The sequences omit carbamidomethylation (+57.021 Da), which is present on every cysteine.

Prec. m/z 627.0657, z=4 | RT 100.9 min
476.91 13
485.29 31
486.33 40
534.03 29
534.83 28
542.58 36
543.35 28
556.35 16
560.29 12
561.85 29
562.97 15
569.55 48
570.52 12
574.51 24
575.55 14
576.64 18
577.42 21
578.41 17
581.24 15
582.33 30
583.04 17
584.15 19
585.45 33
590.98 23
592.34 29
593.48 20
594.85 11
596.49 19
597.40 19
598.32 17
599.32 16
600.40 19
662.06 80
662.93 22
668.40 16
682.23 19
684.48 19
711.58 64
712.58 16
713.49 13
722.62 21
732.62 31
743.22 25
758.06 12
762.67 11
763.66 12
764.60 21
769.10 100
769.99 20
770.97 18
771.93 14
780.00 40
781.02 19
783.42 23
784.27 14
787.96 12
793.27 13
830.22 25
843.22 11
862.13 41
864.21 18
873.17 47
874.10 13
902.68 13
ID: QSFVGEIWDVSLWDHVVPLEK, carrying a sodium ion in place of a proton (+21.982 Da) at an undetermined site (90%)
Measured neutral mass: 2504.234 Da
Peak assignments: [(769.10, "y13 2+"), (662.06, "y11 2+"), (711.58, "y12 2+"), (862.13, "y14 2+"), (486.33, "y4"), (585.45, "y5"), (592.34, "b10 2+"), (783.42, "b7"), (684.48, "y6"), (784.27, "b7 M+1"), (843.22, "b14 2+")]

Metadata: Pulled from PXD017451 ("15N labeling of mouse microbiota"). The sample: organism: Mus musculus gut microbiota; material: stool; treatment: 15N-labelled diet; mixture: labelled sample plus unlabelled day 0 reference. Peptides were produced with trypsin as the protease. The instrument was LTQ Orbitrap Elite, and the fragmentation method was CID. Fragment m/z values are accurate only to about 0.5.